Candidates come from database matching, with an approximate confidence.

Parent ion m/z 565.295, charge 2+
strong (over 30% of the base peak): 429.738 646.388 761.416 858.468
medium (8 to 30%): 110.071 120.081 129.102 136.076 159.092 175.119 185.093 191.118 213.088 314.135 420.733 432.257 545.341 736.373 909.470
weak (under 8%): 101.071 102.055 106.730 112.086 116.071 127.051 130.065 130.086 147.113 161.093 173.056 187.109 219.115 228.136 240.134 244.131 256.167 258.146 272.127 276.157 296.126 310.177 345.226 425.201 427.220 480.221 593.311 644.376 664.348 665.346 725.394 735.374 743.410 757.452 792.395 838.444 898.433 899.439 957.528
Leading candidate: GDVPDTLSGIR
Match confidence: 0.99
PTMs: none
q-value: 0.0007
Measured neutral mass: 1128.575 Da
Assignments: {"112.086": "imm R-NH3", "173.056": "b2", "175.119": "y1", "185.093": "int PD-CO", "213.088": "int PD", "240.134": "int LSG-H2O", "244.131": "a3", "258.146": "int LSG", "272.127": "b3", "296.126": "int PDT-H2O", "314.135": "int PDT", "345.226": "y3", "420.733": "y8-H2O^2", "427.220": "int PDTL", "429.738": "y8^2", "432.257": "y4", "545.341": "y5", "646.388": "y6", "743.410": "y7-H2O", "761.416": "y7", "858.468": "y8"}

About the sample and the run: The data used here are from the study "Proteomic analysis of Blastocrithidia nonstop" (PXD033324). Recorded for this sample: organism: Blastocrithidia nonstop; strain: p57; material: cells; extract: tryptic peptides (FASP). Digestion protease: trypsin. Measured on LTQ Orbitrap Elite (HCD).